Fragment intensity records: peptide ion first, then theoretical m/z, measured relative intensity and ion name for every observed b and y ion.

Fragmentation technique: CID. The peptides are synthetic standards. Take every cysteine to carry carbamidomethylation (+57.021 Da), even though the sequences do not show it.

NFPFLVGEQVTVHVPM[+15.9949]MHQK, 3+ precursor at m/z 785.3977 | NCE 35
1047.037|100% "y18²⁺"
818.900|21% "y14²⁺"
868.435|12% "y15²⁺"
924.977|7% "y16²⁺"
998.511|5% "y17²⁺"
718.392|4% "b6"
262.119|3% "b2"
612.305|1% "y10²⁺"
619.324|1% "b5"

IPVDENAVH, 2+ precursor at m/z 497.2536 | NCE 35
440.712|100% "y8²⁺"
783.363|13% "y7"
684.295|11% "y6"
156.077|6% "y1"
838.430|6% "b8"
880.416|6% "y8"
211.144|4% "b2"
569.268|3% "y5"
310.213|2% "b3"
392.185|2% "y7²⁺"
425.239|2% "b4"
739.362|1% "b7"

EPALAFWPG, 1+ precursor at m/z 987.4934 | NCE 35
815.409|100% "b7"
629.329|8% "b6"
912.461|3% "b8"
482.261|2% "b5"

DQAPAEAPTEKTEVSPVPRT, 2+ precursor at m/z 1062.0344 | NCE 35
904.973|100% "y17²⁺"
1440.769|65% "y13"
1004.521|37% "y19²⁺"
1511.806|28% "y14"
940.492|26% "y18²⁺"
656.373|23% "y6"
985.531|15% "y9"
756.407|14% "y14²⁺"
1113.626|13% "y10"
755.441|11% "y7"
1467.696|10% "b14"
569.341|8% "y5"
1808.939|8% "y17"
884.484|7% "y8"
720.888|5% "y13²⁺"
1002.505|5% "b19²⁺"
1368.628|5% "b13"
373.219|4% "y3"
683.299|4% "b7"
1242.669|4% "y11"
1640.849|4% "y15"
1750.849|4% "b17"
612.262|3% "b6"
820.928|3% "y15²⁺"
1010.443|3% "b10"
1343.717|3% "y12"
1554.728|3% "b15"
856.447|2% "y16²⁺"
1239.585|2% "b12"
1711.886|2% "y16"

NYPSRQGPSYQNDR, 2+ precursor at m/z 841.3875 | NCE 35
1507.656|100% "b13"
936.417|33% "y8"
1064.476|21% "y9"
879.396|19% "y7"
618.299|17% "b5"
702.834|17% "y12²⁺"
746.358|17% "b6"
784.366|17% "y13²⁺"
803.379|14% "b7"
695.311|12% "y5"
532.247|10% "y4"
1150.528|10% "b10"
1278.586|10% "b11"
404.189|7% "y3"
987.464|7% "b9"
610.792|5% "y10²⁺"
782.343|5% "y6"
1392.629|5% "b12"
290.146|2% "y2"
375.166|2% "b3"

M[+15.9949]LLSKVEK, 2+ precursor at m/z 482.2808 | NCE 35
703.435|100% "y6"
590.351|67% "y5"
374.211|38% "b3"
261.127|34% "b2"
817.449|30% "b7"
375.224|20% "y3"
688.406|10% "b6"
352.221|9% "y6²⁺"
276.155|8% "y2"
503.319|8% "y4"
816.519|8% "y7"
147.113|6% "y1"
408.763|6% "y7²⁺"
461.243|4% "b4"
589.338|3% "b5"

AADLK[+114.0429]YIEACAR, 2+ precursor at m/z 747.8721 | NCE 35
882.414|100% "y7"
719.350|68% "y6"
606.266|62% "y5"
613.330|44% "b5"
477.224|40% "y4"
619.322|36% "y9²⁺"
889.478|31% "b7"
676.835|27% "y10²⁺"
406.187|24% "y3"
776.394|22% "b6"
1018.520|21% "b8"
1124.552|21% "y8"
562.779|16% "y8²⁺"
1089.557|14% "b9"
712.354|9% "y11²⁺"
258.108|7% "b3"
371.193|6% "b4"
1320.625|6% "b11"
1249.588|5% "b10"
246.156|3% "y2"
625.298|3% "b10²⁺"
441.711|2% "y7²⁺"
509.764|2% "b8²⁺"
545.282|2% "b9²⁺"

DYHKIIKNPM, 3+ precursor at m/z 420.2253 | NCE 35
490.789|100% "y8²⁺"
489.249|31% "y4"
602.333|25% "y5"
247.111|19% "y2"
329.171|18% "b5²⁺"
506.782|18% "b8²⁺"
385.713|12% "b6²⁺"
555.309|12% "b9²⁺"
361.154|11% "y3"
544.251|10% "b4"
449.761|9% "b7²⁺"
358.212|8% "y6²⁺"
279.098|5% "b2"
301.670|5% "y5²⁺"
572.321|5% "y9²⁺"
657.336|5% "b5"
715.417|5% "y6"
150.058|4% "y1"
272.629|2% "b4²⁺"
770.420|2% "b6"

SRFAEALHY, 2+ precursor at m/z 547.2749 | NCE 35
456.738|100% "b8²⁺"
775.410|96% "b7"
319.140|25% "y2"
591.289|12% "b5"
662.326|9% "b6"
503.261|8% "y4"
912.469|4% "b8"
432.224|3% "y3"
850.409|3% "y7"
182.081|2% "y1"
244.140|1% "b2"
388.208|1% "b7²⁺"
462.246|1% "b4"

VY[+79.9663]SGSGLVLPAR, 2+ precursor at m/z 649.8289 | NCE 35
956.449|100% "b9"
343.209|96% "y3"
456.293|78% "y4"
843.365|36% "b8"
555.361|30% "y5"
744.296|16% "b7"
725.467|15% "y7"
869.520|14% "y9"
430.137|8% "b3"
812.499|8% "y8"
668.445|7% "y6"
631.212|6% "b6"
574.191|4% "b5"
600.295|4% "y11²⁺"
487.159|3% "b4"
1124.539|3% "b11"
1199.582|2% "y11"
1053.502|1% "b10"

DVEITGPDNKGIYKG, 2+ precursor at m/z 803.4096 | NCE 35
1149.590|100% "y11"
1048.542|98% "y10"
779.441|56% "y7"
1239.622|53% "b12"
631.841|45% "y12²⁺"
991.521|45% "y9"
745.896|41% "y14²⁺"
344.145|40% "b3"
696.362|34% "y13²⁺"
1402.685|29% "b13"
575.299|26% "y11²⁺"
558.277|20% "b5"
537.303|16% "y5"
367.198|15% "y3"
457.229|15% "b4"
765.894|15% "b14²⁺"
1262.674|12% "y12"
615.298|9% "b6"
524.775|7% "y10²⁺"
620.314|6% "b12²⁺"
665.398|6% "y6"
827.378|6% "b8"
1126.537|5% "b11"
1391.717|4% "y13"
480.282|3% "y4"
496.264|3% "y9²⁺"
701.846|3% "b13²⁺"
894.468|3% "y8"
941.421|2% "b9"
1069.516|2% "b10"
712.351|1% "b7"

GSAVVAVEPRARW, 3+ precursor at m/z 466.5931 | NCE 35
542.307|100% "y9²⁺"
591.841|51% "y10²⁺"
492.772|42% "y8²⁺"
627.359|24% "y11²⁺"
315.166|17% "b4"
343.198|14% "y5²⁺"
414.235|14% "b5"
407.720|13% "y6²⁺"
457.254|12% "y7²⁺"
584.340|6% "b7"
485.272|5% "b6"
216.098|4% "b3"
145.061|1% "b2"
432.235|1% "y3"
713.383|1% "b8"

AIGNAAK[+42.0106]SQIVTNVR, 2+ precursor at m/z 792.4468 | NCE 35
916.521|100% "y8"
489.278|92% "y4"
588.346|74% "y5"
1086.627|56% "y9"
1157.664|50% "y10"
700.386|44% "y13²⁺"
1095.616|42% "b11"
701.430|34% "y6"
996.547|30% "b10"
829.489|27% "y7"
388.230|18% "y3"
1228.701|14% "y11"
1409.775|14% "b14"
668.373|13% "b7"
1196.663|13% "b12"
755.405|12% "b8"
883.463|10% "b9"
274.187|8% "y2"
427.230|8% "b5"
756.928|8% "y14²⁺"
671.875|7% "y12²⁺"
614.854|5% "y11²⁺"
1310.706|5% "b13"
1399.765|5% "y13"
498.267|4% "b6"
498.777|3% "b10²⁺"
579.336|3% "y10²⁺"
598.835|3% "b12²⁺"
242.150|2% "b3"
356.193|2% "b4"
655.857|2% "b13²⁺"
705.391|2% "b14²⁺"
1342.744|2% "y12"
543.817|1% "y9²⁺"